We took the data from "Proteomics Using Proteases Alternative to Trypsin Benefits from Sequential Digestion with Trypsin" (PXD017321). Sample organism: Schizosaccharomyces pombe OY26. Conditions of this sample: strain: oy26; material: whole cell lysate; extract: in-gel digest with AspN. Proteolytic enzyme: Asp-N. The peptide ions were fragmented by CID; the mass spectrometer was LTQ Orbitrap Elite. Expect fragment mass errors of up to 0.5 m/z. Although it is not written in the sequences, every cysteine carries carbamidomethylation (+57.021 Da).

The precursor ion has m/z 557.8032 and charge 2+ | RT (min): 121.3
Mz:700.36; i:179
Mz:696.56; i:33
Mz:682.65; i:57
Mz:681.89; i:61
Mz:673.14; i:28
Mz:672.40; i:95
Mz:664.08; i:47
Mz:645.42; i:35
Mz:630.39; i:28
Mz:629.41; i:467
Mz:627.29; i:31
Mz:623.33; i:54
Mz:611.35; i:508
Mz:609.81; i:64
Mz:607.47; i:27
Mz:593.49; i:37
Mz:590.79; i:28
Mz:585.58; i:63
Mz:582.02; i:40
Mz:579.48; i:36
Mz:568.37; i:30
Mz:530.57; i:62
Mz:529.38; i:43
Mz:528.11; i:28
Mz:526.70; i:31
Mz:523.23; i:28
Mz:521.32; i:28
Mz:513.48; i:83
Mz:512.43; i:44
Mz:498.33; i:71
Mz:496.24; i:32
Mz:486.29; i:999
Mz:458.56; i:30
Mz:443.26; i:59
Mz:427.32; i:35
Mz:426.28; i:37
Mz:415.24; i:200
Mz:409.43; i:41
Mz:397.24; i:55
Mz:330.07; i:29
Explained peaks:
y4-H2O+: 397.24
y4+: 415.24
b4+: 443.26
y5+: 486.29
b6-H2O+: 611.35
b6+: 629.41
b6+ M+1: 630.39
y7+: 672.40
b7+: 700.36
Match: DTILSVAPDLA
Confidence: secure, 99%
Competing matches: n/a
Monoisotopic mass: 1113.5918 Da; Bonds covered: 3 of 10; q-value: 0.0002; Protein match: F-actin-capping protein subunit beta (acp2, Q9HGP5); Protein's organism: Schizosaccharomyces pombe; Order not shown by the fragments: D1-L4, S5-V6, P8-A11